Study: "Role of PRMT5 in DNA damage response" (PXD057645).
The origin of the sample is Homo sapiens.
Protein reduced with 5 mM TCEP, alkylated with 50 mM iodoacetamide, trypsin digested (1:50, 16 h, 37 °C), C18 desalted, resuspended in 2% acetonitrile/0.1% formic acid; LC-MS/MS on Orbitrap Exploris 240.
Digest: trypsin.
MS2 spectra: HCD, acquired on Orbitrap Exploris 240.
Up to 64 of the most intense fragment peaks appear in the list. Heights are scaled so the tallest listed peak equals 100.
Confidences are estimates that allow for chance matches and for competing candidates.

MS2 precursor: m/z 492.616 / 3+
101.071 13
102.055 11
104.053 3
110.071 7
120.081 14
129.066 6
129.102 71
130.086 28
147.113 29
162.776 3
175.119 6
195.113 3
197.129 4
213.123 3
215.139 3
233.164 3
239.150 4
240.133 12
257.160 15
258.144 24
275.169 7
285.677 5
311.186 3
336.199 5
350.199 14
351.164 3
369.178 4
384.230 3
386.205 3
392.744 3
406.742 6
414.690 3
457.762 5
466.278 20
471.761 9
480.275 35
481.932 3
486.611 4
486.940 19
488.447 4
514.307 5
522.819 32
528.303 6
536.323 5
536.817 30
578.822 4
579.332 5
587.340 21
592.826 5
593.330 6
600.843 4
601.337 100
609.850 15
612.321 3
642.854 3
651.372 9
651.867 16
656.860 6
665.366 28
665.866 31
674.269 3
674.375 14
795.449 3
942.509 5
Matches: {"KRREELFIEQK": 0.99}
Chemical formula: C65H110N20O19 | Explained intensity: 69% | Bond coverage: 8 of 10 | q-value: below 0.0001 | Protein match: U3 small nucleolar RNA-associated protein NOL7 (NOL7, Q9UMY1) | Stretches of unproven order: R2-E4
Peaks accounted for:
mz,ion
101.071,immonium Q
102.055,immonium E
120.081,immonium F
129.102,y(1)-H2O
130.086,y(1)-NH3
147.113,y(1)
257.160,y(2)-H2O
258.144,y(2)-NH3
275.169,y(2)
285.677,b(4)^2
350.199,b(5)^2
386.205,y(3)-H2O
406.742,b(6)^2
471.761,b(7)-NH3^2
480.275,b(7)^2
486.611,precursor-H2O^3
486.940,precursor-NH3^3
528.303,b(8)-NH3^2
536.817,b(8)^2
592.826,b(9)-NH3^2
593.330,b(9)-NH3^2 iso1
601.337,b(9)^2
656.860,b(10)-NH3^2
665.366,b(10)^2
665.866,y(10)-NH3^2
674.375,y(10)^2
795.449,b(6)-NH3
942.509,b(7)-NH3